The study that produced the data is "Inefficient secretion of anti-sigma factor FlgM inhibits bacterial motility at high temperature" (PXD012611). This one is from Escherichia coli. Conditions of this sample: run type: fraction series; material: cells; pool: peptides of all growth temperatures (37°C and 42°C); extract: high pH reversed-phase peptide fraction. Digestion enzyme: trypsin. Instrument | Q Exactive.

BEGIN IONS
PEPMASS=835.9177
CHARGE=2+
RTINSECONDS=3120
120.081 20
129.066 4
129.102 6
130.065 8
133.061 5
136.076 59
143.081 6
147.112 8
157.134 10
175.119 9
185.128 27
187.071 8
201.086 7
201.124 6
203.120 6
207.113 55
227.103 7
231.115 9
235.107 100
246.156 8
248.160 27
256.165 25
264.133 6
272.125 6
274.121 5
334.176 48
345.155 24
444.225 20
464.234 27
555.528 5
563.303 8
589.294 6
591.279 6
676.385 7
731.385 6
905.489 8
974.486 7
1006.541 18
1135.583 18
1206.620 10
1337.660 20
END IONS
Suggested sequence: AYVMAETTQLVTDTK
Conf.: 0.99
Modifications: none
Matched intensity: 66%
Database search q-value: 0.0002
Labelled peaks:
129.102,y1-H2O
136.076,immonium Y
147.112,y1
201.086,internal-AE
201.124,internal-VT
203.120,internal-VM-CO
207.113,a2
231.115,internal-VM
235.107,b2
248.160,y2
334.176,b3
464.234,y4
563.303,y5
676.385,y6
905.489,y8
1006.541,y9
1135.583,y10
1206.620,y11
1337.660,y12